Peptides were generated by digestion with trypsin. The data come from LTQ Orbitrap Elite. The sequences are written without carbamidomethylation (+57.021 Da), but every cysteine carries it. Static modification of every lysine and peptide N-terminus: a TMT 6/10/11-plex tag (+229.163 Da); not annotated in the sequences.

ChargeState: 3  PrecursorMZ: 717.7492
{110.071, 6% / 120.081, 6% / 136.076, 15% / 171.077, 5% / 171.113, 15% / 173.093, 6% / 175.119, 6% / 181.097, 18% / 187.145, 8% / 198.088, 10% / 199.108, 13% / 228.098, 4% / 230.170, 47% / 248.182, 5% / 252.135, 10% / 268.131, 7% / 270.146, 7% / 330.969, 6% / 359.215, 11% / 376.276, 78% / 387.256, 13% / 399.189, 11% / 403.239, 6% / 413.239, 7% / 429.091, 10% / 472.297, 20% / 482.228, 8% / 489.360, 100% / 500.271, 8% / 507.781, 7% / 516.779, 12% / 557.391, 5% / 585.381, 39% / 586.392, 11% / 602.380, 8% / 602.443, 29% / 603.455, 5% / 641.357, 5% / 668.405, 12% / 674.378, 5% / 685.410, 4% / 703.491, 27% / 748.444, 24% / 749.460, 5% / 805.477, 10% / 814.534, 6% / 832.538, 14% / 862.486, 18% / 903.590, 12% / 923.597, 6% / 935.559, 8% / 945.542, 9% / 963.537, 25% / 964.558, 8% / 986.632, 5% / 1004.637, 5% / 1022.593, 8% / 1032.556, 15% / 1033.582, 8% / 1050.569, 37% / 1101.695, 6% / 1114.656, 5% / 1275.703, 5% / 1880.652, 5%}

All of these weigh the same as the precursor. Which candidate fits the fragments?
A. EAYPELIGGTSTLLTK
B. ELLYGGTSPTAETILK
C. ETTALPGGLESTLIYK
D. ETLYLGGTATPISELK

Answer: B
How many b and y ions does each candidate match? 3 for A, 12 for B, 2 for C and 4 for D.

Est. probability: 99%
Matched peaks: imm Y 136.076, internal-PT-CO 171.113, internal-TA 173.093, internal-PT-H2O 181.097, internal-PT 199.108, whole tag 230.170, internal-PTA-H2O 252.135, internal-PTA 270.146, b1 359.215, y1 376.276, internal-PTAE 399.189, b2 472.297, y2 489.360, a3 557.391, b3 585.381, y3 602.443, y4 703.491, b4 748.444, y5 832.538, b6 862.486, b7 963.537, b8-H2O 1032.556, b8 1050.569